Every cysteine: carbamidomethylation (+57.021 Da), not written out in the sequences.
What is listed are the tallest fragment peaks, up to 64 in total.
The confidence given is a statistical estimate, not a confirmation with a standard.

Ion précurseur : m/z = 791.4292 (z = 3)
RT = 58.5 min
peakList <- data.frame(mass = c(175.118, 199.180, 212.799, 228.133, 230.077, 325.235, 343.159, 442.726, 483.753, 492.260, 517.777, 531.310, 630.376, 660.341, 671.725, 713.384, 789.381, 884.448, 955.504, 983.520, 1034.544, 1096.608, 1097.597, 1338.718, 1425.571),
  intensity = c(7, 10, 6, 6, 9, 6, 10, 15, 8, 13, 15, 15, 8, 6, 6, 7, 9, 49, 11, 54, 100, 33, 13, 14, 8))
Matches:
* ELRDELQVLLEPGSYVGEVVK (confidence 0.90)
Theoretical neutral mass: 2371.2635 Da
Explained intensity: 76%
Bonds covered: 6 of 20
Source protein: Putative tat-binding family protein (TGGT1_261010, A0A125YT32)
Residues the ladder does not order: E1-Q7, L10-E11, P12-Y15, G17-K21
Annotated peaks: 1034.544: y10, 983.520: b8, 884.448: b7, 1096.608: b9, 517.777: y10++, 442.726: b7++, 531.310: y5, 1338.718: b11, 492.260: b8++, 630.376: y6, 483.753: b8-NH3++, 228.133: internal QV

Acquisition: Derived from Toxoplasma gondii GT1. Digested with trypsin. MS/MS acquired on Q Exactive Plus.